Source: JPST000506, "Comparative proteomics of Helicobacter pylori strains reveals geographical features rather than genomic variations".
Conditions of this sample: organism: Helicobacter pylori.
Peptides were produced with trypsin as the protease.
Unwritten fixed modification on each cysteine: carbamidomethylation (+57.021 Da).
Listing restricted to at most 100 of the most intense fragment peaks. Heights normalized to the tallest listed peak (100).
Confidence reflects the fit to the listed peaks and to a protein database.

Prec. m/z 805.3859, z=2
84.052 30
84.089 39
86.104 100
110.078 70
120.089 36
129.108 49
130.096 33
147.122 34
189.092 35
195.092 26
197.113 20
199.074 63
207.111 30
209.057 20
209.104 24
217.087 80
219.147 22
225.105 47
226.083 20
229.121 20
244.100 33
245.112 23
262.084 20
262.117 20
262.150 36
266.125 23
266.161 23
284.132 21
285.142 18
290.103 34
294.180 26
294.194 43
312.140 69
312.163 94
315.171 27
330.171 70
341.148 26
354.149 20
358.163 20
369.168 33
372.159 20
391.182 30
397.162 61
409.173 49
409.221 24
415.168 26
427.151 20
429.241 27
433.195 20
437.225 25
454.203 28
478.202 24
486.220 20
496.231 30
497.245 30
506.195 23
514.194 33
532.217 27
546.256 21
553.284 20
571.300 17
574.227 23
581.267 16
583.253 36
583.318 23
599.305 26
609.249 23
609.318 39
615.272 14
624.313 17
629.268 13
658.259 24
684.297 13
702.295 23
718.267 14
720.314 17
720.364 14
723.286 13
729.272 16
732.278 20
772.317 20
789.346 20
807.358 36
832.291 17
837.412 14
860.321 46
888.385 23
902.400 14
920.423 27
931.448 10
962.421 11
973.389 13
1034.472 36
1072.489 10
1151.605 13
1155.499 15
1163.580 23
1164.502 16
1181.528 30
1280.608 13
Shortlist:
  DTLVFNLSHSSDFK | 99%
Modified residues: none
Calculated monoisotopic mass: 1608.7784 Da
Matched intensity: 28%
Bond coverage: 11 of 13
Stretches of unproven order: D1-T2, F13-K14
Ion assignments:
a2	189.092
b2-H2O	199.074
b2	217.087
y2	294.180
b3-H2O	312.163
b3	330.171
y3-H2O	391.182
y3	409.221
int HSSD	427.151
b4	429.241
y4	496.231
y5	583.253
y6-H2O	702.295
y6	720.314
y7-H2O	789.346
y7	807.358
y8-H2O	902.400
y8	920.423
y9	1034.472
y10-H2O	1163.580
y10-NH3	1164.502
y10	1181.528
y11	1280.608